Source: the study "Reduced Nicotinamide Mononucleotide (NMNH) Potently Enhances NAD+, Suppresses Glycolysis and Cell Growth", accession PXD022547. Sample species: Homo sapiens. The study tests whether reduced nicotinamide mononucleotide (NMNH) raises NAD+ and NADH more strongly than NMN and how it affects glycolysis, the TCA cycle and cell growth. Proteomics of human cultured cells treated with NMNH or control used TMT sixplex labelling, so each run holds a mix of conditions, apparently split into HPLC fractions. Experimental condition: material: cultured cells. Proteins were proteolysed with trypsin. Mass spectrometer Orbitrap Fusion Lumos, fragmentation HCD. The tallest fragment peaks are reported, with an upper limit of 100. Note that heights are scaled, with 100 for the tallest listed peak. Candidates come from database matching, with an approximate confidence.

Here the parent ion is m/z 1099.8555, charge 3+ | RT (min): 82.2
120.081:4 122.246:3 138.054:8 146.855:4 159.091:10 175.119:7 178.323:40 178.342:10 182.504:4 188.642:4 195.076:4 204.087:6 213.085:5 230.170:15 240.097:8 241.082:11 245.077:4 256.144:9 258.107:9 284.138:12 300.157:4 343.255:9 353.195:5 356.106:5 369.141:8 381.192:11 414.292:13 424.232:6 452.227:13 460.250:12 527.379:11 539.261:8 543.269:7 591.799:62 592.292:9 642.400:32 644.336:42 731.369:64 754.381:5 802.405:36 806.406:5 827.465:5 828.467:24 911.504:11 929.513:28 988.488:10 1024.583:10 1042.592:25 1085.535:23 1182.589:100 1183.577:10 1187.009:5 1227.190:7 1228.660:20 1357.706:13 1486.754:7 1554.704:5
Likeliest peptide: [TMT6plex]-LALDGETLGEEEQEDEQPPWASPSPTSR
Posterior probability: 0.99
Lower-ranked matches: none close
Molecular formula: C138[13C]4H218N35[15N]O54
Calculated mass: 3296.5524 Da
Mass error: -2.3 ppm
Explained intensity: 80%
Bonds covered: 19 of 27
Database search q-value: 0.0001
Species: Homo sapiens
Fragment assignments: W immonium = 159.09, y1 = 175.12, intact tag = 230.17, internal EQ-H2O = 240.10, internal ED = 245.08, internal PW-CO = 256.14, internal EQ = 258.11, internal PW = 284.14, internal ALD = 300.16, b1 = 343.26, internal PPW = 381.19, b2 = 414.29, internal PPWA = 452.23, y4 = 460.25, b3 = 527.38, internal PPWAS = 539.26, y10(2+) = 543.27, y11(2+) = 591.80, b4 = 642.40, y6 = 644.34, y7 = 731.37, y8 = 802.41, b6 = 828.47, b7-H2O = 911.50, b7 = 929.51, y9 = 988.49, b8-H2O = 1024.58, b8 = 1042.59, y10 = 1085.54, y11 = 1182.59, b10 = 1228.66, b11 = 1357.71, b12 = 1486.75, y14 = 1554.70